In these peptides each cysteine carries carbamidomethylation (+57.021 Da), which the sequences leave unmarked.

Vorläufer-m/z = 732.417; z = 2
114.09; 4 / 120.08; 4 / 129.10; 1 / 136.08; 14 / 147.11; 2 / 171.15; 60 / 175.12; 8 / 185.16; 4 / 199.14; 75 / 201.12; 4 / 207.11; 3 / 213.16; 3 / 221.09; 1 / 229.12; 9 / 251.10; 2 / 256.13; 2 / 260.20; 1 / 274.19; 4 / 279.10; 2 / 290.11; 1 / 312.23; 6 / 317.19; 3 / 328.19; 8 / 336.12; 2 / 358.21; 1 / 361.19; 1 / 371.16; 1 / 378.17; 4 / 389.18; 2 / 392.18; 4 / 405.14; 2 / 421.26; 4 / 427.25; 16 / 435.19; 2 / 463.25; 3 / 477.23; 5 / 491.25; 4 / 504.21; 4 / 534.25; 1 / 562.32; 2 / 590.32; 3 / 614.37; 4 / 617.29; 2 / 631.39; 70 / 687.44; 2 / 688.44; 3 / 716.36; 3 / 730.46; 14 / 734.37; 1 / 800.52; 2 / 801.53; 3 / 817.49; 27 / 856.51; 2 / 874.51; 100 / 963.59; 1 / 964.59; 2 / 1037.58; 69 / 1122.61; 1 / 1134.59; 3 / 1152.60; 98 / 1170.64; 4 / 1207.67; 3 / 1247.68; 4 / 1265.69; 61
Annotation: 175.12 -> y1 +R | 274.19 -> y2 +V | 421.26 -> y3 +F | 631.39 -> y5 +PI | 730.46 -> y6 +V | 817.49 -> y7 +S | 874.51 -> y8 +G | 1037.58 -> y9 +Y | 1152.60 -> y10 +D | 1265.69 -> y11 +I | 199.14 -> b2 +VV | 312.23 -> b3 +I | 427.25 -> b4 +D | 590.32 -> b5 +Y | 734.37 -> b7 +GS | 614.37 -> y5-NH3 | 856.51 -> y8-H2O | 1134.59 -> y10-H2O | 1247.68 -> y11-H2O | 716.36 -> b7-H2O | 171.15 -> a2 | 562.32 -> a5 | 185.16 -> int. VI-CO | 201.12 -> int. ID-CO | 213.16 -> int. VI | 221.09 -> int. YG | 229.12 -> int. ID | 251.10 -> int. DY-CO | 279.10 -> int. DY | 328.19 -> int. VID | 336.12 -> int. DYG | 358.21 -> int. PIF | 392.18 -> int. IDY | 491.25 -> int. VIDY | 120.08 -> immonium F | 136.08 -> immonium Y
ID: VVIDYGSVPIFVR
Estimated probability: 0.99
Runners-up: none in contention
Modified residues: none | Formula: C70H110N16O18 | Cleavages seen: 10 of 12 | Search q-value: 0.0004

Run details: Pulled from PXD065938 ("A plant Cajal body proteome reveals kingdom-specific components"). The analysed material came from Nicotiana benthamiana. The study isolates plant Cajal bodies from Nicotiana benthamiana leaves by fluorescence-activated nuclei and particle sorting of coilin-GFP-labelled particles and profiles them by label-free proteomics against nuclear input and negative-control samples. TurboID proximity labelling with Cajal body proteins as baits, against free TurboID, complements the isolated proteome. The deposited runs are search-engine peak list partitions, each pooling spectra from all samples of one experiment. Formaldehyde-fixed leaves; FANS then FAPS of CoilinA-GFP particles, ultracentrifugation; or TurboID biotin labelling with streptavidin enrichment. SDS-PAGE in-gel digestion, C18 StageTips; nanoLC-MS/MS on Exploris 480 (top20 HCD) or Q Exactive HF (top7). Sample conditions: material: leaf nuclear fractions and isolated Cajal bodies; extract: fluorescence-activated sorted nuclei and particles, crosslink reversed; method: label-free, Orbitrap Exploris 480, top20 HCD; pooled peak list. The digestion used trypsin. Charge deconvolution was applied to those fragments whose charge was readable.